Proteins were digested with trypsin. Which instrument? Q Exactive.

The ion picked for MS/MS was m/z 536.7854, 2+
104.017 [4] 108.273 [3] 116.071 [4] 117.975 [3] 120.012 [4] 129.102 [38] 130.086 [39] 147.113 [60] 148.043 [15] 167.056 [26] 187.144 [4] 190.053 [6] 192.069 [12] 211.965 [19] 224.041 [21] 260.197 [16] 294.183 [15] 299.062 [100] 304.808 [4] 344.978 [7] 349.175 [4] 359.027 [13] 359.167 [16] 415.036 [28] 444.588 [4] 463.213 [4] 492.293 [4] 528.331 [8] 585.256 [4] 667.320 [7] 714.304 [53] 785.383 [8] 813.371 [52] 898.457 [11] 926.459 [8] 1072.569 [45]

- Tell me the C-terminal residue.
  Lysine (K)

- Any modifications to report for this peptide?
  No reportable modification.

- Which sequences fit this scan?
  SRDPEEVIK
Certainty: 99%

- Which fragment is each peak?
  [(129.102, "y1-H2O"), (130.086, "y1-NH3"), (147.113, "y1"), (260.197, "y2"), (359.167, "b3"), (585.256, "b5"), (714.304, "b6"), (785.383, "a7"), (813.371, "b7"), (898.457, "a8"), (926.459, "b8"), (1072.569, "precursor")]

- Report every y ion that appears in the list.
  y1 and y2.